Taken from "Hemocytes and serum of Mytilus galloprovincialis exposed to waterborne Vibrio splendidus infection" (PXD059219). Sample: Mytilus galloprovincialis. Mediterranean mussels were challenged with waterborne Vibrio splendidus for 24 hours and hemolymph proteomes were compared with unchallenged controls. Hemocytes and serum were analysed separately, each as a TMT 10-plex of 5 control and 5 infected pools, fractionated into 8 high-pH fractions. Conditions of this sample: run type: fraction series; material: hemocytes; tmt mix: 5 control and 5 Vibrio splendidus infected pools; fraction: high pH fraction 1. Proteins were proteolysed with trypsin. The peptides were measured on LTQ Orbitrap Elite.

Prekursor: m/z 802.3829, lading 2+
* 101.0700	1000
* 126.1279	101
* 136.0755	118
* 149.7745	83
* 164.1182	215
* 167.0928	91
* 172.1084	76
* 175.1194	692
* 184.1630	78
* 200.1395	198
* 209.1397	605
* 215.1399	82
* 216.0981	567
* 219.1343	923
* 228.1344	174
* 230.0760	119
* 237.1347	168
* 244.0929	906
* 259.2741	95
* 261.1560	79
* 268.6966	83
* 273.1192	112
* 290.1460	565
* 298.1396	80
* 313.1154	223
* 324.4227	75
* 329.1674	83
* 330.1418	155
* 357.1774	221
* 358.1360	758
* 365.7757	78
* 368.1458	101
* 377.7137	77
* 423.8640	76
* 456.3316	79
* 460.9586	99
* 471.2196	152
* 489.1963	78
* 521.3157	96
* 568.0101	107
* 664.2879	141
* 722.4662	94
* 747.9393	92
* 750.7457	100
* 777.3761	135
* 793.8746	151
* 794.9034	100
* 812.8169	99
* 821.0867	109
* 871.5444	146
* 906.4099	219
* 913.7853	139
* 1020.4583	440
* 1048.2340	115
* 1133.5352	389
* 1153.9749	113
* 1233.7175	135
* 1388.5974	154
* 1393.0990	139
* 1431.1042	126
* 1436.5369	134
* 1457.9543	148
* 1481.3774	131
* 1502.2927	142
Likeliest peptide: [Carbamidomethyl]-ADNIINEIASTDDR (65%) / AD[Carbamidomethyl]NIINEIASTDDR (10%)
Positional isomers that this scan does not fully resolve.
Peak identities for the first candidate:
101.0700  a1+
175.1194  y1+
200.1395  int NI-CO
216.0981  a2+
228.1344  int NI
230.0760  int DN
244.0929  b2+
273.1192  y2-NH3+
290.1460  y2+
330.1418  a3+
357.1774  int INE
358.1360  b3+
471.2196  b4+
489.1963  y4-NH3+
664.2879  y6+
777.3761  y7+
793.8746  prec-NH3++
906.4099  y8+
1020.4583  y9+
1133.5352  y10+